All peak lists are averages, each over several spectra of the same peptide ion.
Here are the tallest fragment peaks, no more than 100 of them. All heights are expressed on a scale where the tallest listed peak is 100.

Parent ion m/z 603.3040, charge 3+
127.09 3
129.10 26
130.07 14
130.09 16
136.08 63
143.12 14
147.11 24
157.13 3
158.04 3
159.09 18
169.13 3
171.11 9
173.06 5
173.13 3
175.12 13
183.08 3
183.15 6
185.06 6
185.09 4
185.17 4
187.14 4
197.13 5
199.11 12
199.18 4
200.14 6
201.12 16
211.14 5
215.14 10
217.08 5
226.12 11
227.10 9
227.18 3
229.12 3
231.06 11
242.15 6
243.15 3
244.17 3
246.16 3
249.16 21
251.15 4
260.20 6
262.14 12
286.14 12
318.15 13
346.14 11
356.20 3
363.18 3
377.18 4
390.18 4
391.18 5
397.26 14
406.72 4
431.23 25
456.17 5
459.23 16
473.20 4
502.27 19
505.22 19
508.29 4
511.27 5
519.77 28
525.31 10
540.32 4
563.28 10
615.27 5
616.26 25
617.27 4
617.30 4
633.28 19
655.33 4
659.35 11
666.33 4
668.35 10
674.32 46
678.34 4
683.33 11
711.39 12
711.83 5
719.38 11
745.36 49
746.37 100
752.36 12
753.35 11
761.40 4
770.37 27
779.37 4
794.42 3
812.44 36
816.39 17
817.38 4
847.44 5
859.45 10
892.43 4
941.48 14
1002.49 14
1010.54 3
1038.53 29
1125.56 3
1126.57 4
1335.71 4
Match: N[Deamidated]DNKPLSPETWQHLK [90%]; else NDN[Deamidated]KPLSPETWQHLK [10%]
The site of the modification is ambiguous.
Mods: deamidation on N1
Protein match: Phosphoenolpyruvate carboxykinase (ATP) (pckA, P22259)
Residues: 92-106
Ions assigned, assuming the first: 129.10 is y1-H2O, 130.09 is y1-NH3, 147.11 is y1, 159.09 is W immonium, 231.06 is b2, 260.20 is y2, 356.20 is y5(2+), 377.18 is b7-NH3(2+), 397.26 is y3, 406.72 is y6(2+), 456.17 is b4-NH3, 473.20 is b4, 508.29 is y4-NH3, 519.77 is y8(2+), 525.31 is y4, 563.28 is y9(2+), 655.33 is a6, 659.35 is y11-H2O(2+), 668.35 is y11(2+), 683.33 is b6, 711.39 is y5, 752.36 is b7-H2O, 753.35 is b7-NH3, 770.37 is b7, 812.44 is y6, 941.48 is y7, 1038.53 is y8, 1125.56 is y9, 1126.57 is y9 isotope, 1335.71 is y11

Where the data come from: organism=Escherichia coli. Frag. method: HCD.